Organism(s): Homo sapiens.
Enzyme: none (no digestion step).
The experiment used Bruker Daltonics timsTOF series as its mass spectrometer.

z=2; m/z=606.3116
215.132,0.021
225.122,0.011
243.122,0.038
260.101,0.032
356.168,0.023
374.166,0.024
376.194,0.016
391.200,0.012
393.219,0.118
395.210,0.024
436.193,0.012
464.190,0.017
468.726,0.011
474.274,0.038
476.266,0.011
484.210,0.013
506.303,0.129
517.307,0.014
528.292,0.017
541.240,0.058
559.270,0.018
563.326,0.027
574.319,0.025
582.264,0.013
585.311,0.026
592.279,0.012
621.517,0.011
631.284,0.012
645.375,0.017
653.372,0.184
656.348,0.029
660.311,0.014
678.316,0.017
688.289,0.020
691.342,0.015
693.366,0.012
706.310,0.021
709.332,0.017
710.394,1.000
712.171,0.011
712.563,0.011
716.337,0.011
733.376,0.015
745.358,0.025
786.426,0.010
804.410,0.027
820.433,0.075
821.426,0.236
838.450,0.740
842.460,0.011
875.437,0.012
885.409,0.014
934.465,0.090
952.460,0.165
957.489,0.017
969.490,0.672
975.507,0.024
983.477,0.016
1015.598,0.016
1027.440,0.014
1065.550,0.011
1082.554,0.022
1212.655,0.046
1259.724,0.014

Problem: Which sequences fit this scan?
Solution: EIMQGFIRAF, 99%

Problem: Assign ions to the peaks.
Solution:
* 393.219 = y3
* 506.303 = y4
* 653.372 = y5
* 710.394 = y6
* 838.450 = y7
* 969.490 = y8
* 1082.554 = y9
* 374.166 = b3
* 559.270 = b5
* 706.310 = b6
* 975.507 = b8
* 376.194 = y3-NH3
* 693.366 = y6-NH3
* 821.426 = y7-NH3
* 952.460 = y8-NH3
* 1065.550 = y9-NH3
* 225.122 = b2-H2O
* 356.168 = b3-H2O
* 484.210 = b4-H2O
* 541.240 = b5-H2O
* 688.289 = b6-H2O
* 957.489 = b8-H2O
* 215.132 = a2
* 678.316 = a6
* 260.101 = internal-MQ
* 464.190 = internal-MQGF
* 474.274 = internal-GFIR